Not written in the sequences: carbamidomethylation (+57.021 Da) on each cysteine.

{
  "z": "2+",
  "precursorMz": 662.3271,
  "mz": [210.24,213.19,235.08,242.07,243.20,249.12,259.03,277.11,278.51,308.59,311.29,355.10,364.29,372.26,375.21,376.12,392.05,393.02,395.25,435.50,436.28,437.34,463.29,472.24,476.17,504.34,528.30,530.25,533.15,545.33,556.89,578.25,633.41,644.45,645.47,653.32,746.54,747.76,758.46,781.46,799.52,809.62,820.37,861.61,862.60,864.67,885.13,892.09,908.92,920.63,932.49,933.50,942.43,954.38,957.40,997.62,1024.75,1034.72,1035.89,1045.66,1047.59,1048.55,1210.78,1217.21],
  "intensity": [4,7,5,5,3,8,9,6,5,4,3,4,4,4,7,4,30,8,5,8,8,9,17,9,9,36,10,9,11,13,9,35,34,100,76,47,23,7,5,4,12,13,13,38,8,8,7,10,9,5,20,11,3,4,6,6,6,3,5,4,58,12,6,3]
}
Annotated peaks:
- y4, 504.34
- y5 +E, 633.41
- y6 +I, 746.54
- y7 +D, 861.61
- y8 +A, 932.49
- y9 +D, 1047.59
- b2 +(+26)-YS, 277.11
- b3 +D, 392.05
- b4 +A, 463.29
- b5 +D, 578.25
- b7 +IE, 820.37
- b2-H2O, 259.03
- a2, 249.12
- a3, 364.29
- parent-H2O^2+, 653.32
- b3 isotope, 393.02
- y7 isotope, 862.60
- y8 isotope, 933.50
- y9 isotope, 1048.55
First choice: (+26)-YSDADIEPFLK, high
Modified residues: an acetaldehyde adduct on the N-terminus
Precursor error: +0.2 ppm
Intensity explained: 48%
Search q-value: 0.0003
Order not fixed by the main ion series: Y1-S2, P8-K11

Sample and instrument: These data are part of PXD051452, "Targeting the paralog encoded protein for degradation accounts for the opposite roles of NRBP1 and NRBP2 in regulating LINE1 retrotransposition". Sample from Homo sapiens. Sample details: strain: MCF-7; material: cells; extract: immunoprecipitate, in-gel trypsin digest. The peptides come from proteins digested with trypsin. Fragment m/z values are accurate only to about 0.5.